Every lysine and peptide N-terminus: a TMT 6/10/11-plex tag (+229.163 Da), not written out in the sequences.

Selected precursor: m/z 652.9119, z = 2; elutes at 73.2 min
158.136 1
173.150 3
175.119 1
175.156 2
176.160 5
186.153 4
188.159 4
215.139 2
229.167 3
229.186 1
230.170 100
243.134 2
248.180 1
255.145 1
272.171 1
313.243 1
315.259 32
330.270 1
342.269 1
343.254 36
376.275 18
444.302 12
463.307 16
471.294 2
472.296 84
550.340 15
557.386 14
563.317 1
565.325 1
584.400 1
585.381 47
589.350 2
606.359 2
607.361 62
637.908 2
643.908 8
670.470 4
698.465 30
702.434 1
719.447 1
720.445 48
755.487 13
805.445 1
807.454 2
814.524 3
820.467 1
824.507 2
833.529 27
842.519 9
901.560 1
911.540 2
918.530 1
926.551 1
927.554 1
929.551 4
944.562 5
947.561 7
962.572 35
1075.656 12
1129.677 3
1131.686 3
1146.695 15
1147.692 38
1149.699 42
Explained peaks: 376.275 is y1 +K | 463.307 is y2 +S | 550.340 is y3 +S | 607.361 is y4 +G | 720.445 is y5 +L | 833.529 is y6 +I | 962.572 is y7 +E | 343.254 is b1 +I | 472.296 is b2 +E | 585.381 is b3 +I | 698.465 is b4 +L | 755.487 is b5 +G | 842.519 is b6 +S | 929.551 is b7 +S | 589.350 is y4-18 | 702.434 is y5-18 | 944.562 is y7-18 | 824.507 is b6-18 | 911.540 is b7-18 | 315.259 is a1 | 444.302 is a2 | 557.386 is a3 | 670.470 is a4 | 814.524 is a6 | 901.560 is a7 | 643.908 is p-18^2+ | 215.139 is internal EI-28 | 243.134 is internal EI | 230.170 is intact tag
Leading candidate: IEILGSSK
Certainty: very strong, 99%
Close rivals: -
PTMs: only the fixed ones | Calculated monoisotopic mass: 1303.8117 Da | Bond coverage: 7 of 7 | Measured neutral mass: 1303.809 Da

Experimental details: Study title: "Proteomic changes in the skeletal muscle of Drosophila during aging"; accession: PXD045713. Sample origin: Drosophila melanogaster. Sample details: run type: fraction series; strain: w1118; material: thorax (skeletal muscle), male; mixed conditions: age 1 week and 8 weeks; fraction: 5. Enzymatic digestion was performed using trypsin. Setup: Orbitrap Fusion, HCD.